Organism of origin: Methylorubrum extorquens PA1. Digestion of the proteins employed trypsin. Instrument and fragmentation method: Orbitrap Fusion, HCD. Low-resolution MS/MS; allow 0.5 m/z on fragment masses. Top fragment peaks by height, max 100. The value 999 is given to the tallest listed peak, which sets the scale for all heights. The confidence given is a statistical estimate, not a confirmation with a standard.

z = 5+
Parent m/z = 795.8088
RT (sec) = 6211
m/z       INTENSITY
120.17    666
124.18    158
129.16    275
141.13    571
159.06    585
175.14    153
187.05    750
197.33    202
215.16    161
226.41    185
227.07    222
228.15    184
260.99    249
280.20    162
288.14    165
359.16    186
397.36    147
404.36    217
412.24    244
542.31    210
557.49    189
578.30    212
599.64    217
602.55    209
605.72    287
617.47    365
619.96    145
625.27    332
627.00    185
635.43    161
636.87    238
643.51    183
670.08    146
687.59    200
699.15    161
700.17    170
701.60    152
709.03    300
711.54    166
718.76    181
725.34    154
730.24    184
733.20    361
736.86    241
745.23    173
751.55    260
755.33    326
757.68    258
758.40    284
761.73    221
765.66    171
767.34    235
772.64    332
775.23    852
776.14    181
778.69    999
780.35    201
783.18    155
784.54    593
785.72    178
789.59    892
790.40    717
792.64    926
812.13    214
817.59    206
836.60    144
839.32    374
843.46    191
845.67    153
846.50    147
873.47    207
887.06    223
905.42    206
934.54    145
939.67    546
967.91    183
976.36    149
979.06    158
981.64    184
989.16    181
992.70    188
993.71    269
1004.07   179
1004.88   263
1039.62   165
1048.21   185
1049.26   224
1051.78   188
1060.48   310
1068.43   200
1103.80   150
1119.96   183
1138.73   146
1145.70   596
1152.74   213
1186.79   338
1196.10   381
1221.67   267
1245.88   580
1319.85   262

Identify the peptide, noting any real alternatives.
GEGDFLTLLKADPEVTAVLKPEQIEEC(cam)FDLGYHLK (prob. 0.99)

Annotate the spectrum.
120.17 imm F, 129.16 y1-H2O, 159.06 a2, 187.05 b2, 359.16 b4, 397.36 y3, 617.47 y5, 792.64 p-H2O^5, 845.67 y7, 939.67 y15++, 992.70 y8, 1060.48 y17++, 1145.70 b11, 1152.74 y9, 1196.10 y20++

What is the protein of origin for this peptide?
Adenylosuccinate lyase (KEC54_04990, A0AAX3WLQ6), residues 388 to 422 (not unique: other genes encoding it, 2).

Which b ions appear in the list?
b2, b4 and b11.